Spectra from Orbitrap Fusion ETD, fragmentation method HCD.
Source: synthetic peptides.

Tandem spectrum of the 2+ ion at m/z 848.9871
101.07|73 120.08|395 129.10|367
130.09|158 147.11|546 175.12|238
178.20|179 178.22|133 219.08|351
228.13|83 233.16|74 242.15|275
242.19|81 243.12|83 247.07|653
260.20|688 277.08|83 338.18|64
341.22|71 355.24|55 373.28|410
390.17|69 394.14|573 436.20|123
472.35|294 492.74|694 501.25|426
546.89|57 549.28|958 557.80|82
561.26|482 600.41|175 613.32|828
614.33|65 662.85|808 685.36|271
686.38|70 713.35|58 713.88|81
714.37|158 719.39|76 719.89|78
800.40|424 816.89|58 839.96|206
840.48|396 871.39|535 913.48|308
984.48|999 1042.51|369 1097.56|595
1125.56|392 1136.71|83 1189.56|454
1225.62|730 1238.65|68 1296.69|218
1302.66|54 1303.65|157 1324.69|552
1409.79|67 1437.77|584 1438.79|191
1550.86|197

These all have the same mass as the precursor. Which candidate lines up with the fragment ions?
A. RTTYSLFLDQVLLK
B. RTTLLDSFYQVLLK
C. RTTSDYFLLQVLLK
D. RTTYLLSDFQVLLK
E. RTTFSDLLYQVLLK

C = RTTSDYFLLQVLLK. Matched b and y ions by option: 14 for A, 14 for B, 20 for C, 14 for D and 14 for E.

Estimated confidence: 0.99
Matched peaks: 147.11 = y1, 260.20 = y2, 373.28 = y3, 472.35 = y4, 600.41 = y5, 1136.71 = y9, 561.26 = b5, 871.39 = b7, 436.20 = b7 2+, 984.48 = b8, 492.74 = b8 2+, 1097.56 = b9, 549.28 = b9 2+, 1225.62 = b10, 613.32 = b10 2+, 1324.69 = b11, 662.85 = b11 2+, 1437.77 = b12, 719.39 = b12 2+, 1550.86 = b13, 129.10 = y1-H2O, 130.09 = y1-NH3, 242.19 = y2-H2O, 1296.69 = a11, 1409.79 = a12, 840.48 = p-NH3 2+, 228.13 = internal QV, 242.15 = internal LQ, 341.22 = internal LQV, 355.24 = internal LLQ, 101.07 = Imm-Q, 120.08 = Imm-F, 719.89 = b12 2+ isotope, 1438.79 = b12 isotope